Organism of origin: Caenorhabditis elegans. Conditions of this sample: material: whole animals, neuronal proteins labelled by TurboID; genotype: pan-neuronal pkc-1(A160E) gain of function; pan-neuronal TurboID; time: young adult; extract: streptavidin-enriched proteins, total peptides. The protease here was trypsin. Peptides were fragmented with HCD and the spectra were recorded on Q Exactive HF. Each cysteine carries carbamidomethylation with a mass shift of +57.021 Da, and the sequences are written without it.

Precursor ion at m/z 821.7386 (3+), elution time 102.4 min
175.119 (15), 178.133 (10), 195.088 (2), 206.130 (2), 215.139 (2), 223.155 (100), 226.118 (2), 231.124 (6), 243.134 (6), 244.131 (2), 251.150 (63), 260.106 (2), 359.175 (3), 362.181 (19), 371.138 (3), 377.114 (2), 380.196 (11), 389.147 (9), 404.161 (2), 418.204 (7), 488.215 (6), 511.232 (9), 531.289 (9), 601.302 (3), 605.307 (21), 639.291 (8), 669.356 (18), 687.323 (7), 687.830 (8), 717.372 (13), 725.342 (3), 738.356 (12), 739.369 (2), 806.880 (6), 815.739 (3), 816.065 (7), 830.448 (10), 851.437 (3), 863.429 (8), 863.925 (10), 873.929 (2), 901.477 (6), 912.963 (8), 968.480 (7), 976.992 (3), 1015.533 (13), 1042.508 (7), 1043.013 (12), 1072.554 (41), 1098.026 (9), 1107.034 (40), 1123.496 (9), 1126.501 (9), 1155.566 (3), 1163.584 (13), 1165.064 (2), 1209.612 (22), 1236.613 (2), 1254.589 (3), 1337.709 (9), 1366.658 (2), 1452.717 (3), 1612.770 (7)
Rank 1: HIEMQVLCDKHGNALWLNER
ID confidence: 99%
PTMs: only the fixed ones | Precursor error: -0.3 ppm | Share of listed intensity explained: 92% | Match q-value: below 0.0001 | Source protein: Propionyl-CoA carboxylase alpha chain, mitochondrial (pcca-1, Q19842) | Protein's organism: Caenorhabditis elegans | Stretches of unproven order: N18-E19
Peak identities:
m/z 175.12: y1
m/z 195.09: internal HG
m/z 215.14: internal IE-CO
m/z 223.16: a2
m/z 243.13: internal IE
m/z 251.15: b2
m/z 260.11: internal MQ
m/z 359.18: internal MQV
m/z 362.18: b3-H2O
m/z 371.14: internal EMQ-H2O
m/z 380.20: b3
m/z 389.15: internal EMQ
m/z 404.16: internal CDK
m/z 418.20: y3
m/z 488.22: internal EMQV
m/z 511.23: b4
m/z 531.29: y4
m/z 605.31: y10^2
m/z 639.29: b5
m/z 669.36: y11^2
m/z 687.32: b11-H2O^2
m/z 687.83: b11-H2O^2 isotope
m/z 717.37: y5
m/z 738.36: b6
m/z 806.88: y13^2
m/z 815.74: parent-H2O^3
m/z 816.07: parent-NH3^3
m/z 830.45: y6
m/z 851.44: b7
m/z 863.43: y14^2
m/z 863.93: y14^2 isotope
m/z 873.93: b15^2
m/z 901.48: y7
m/z 912.96: y15^2
m/z 968.48: y16-NH3^2
m/z 976.99: y16^2
m/z 1015.53: y8
m/z 1042.51: y17^2
m/z 1043.01: y17^2 isotope
m/z 1072.55: y9
m/z 1098.03: y18-H2O^2
m/z 1107.03: y18^2
m/z 1126.50: b9
m/z 1163.58: y19^2
m/z 1209.61: y10
m/z 1254.59: b10
m/z 1337.71: y11
m/z 1452.72: y12
m/z 1612.77: y13